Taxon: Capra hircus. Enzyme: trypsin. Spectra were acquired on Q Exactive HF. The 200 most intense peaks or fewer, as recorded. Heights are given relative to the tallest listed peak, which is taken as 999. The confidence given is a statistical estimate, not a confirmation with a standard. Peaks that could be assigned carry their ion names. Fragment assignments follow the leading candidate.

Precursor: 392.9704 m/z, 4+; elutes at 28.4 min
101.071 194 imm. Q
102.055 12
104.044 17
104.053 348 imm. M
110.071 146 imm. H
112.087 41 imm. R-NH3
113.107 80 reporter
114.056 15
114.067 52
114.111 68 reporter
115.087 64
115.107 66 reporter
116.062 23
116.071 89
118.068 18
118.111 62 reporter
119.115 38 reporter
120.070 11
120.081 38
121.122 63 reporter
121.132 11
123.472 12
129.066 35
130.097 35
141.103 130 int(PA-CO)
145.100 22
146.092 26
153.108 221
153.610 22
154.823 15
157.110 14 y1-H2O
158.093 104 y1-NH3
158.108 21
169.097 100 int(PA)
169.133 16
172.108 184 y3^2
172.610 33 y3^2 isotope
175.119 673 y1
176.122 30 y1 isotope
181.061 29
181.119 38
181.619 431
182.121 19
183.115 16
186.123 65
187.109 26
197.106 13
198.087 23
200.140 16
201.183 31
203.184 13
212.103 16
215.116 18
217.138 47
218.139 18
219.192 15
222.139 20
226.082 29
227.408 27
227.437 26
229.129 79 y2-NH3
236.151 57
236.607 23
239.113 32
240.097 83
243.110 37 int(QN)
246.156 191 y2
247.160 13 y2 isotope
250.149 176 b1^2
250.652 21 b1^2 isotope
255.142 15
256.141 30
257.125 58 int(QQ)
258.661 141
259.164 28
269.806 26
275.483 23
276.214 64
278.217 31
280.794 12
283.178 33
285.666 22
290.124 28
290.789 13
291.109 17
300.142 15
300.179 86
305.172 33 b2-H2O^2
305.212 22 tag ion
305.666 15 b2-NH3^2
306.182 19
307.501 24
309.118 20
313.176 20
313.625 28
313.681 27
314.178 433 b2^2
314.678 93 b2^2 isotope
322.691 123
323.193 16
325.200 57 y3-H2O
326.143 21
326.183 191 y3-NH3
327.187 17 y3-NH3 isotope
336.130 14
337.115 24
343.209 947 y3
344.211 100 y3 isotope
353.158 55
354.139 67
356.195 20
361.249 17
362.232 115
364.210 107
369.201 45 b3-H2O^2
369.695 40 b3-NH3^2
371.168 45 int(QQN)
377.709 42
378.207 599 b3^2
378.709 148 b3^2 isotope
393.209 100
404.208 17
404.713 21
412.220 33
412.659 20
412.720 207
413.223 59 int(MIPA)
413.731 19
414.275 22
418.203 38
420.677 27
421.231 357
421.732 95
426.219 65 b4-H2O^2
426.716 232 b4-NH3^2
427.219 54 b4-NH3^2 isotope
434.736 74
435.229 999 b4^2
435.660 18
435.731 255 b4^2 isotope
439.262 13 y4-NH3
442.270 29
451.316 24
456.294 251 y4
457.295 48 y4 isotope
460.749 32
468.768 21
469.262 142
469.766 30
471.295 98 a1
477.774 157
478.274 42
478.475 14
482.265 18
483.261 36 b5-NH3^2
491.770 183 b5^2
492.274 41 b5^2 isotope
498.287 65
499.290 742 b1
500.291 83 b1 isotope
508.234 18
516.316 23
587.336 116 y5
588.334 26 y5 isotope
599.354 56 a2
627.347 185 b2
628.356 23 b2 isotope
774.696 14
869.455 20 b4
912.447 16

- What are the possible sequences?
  {"(+304.21)-H(+57.02)QQNIMIPAR": "probable, 90%"}

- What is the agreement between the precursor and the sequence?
  Calculation gives m/z 392.9713, hence an error of -2.2 ppm.